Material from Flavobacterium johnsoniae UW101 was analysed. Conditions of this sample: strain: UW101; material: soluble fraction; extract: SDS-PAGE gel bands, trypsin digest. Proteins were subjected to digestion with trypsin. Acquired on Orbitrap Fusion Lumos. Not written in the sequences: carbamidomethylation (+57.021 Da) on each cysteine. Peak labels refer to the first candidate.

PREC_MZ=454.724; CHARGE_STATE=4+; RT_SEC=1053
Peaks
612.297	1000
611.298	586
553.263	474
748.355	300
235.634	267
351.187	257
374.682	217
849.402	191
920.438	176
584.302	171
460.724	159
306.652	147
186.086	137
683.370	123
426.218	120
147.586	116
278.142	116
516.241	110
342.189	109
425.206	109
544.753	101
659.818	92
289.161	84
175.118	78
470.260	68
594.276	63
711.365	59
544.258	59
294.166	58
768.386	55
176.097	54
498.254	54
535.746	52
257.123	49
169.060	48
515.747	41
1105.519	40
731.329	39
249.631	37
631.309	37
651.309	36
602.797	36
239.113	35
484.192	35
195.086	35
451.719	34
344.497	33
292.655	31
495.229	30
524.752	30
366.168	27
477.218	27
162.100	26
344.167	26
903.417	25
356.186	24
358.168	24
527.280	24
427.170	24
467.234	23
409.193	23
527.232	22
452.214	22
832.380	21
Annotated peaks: {"612.297": "b6", "611.298": "y5", "553.263": "y10++", "748.355": "y6", "351.187": "b3", "374.682": "y6++", "849.402": "y7", "920.438": "y8", "584.302": "a6", "460.724": "y8++", "306.652": "b6++", "186.086": "internal-GQ", "683.370": "a7", "426.218": "y3", "147.586": "b2++", "278.142": "b5++", "516.241": "y9-NH3++", "425.206": "y7++", "544.753": "y10-NH3++", "659.818": "y13++", "289.161": "y2", "175.118": "y1", "470.260": "a4", "594.276": "y5-NH3", "711.365": "b7", "544.258": "y10-H2O++", "294.166": "b2", "768.386": "b8", "176.097": "b3++", "498.254": "b4", "257.123": "internal-GQA", "515.747": "y9-H2O++", "1105.519": "y10", "731.329": "y6-NH3", "249.631": "b4++", "631.309": "y12++", "651.309": "y13-NH3++", "602.797": "y11++", "239.113": "internal-TH", "195.086": "internal-HG", "451.719": "y8-H2O++", "524.752": "y9++", "366.168": "y6-NH3++", "903.417": "y8-NH3", "356.186": "b7++", "358.168": "internal-GQAT", "409.193": "y3-NH3", "452.214": "y8-NH3++", "832.380": "y7-NH3"}
Sequence: RHGFGGVGQATHGQHNR - near certain, 99%
Formula: C75H114N32O22; Theoretical neutral mass: 1814.8785 Da; Intensity explained: 88%; Protein's organism: Flavobacterium johnsoniae; Neutral mass: 1814.867 Da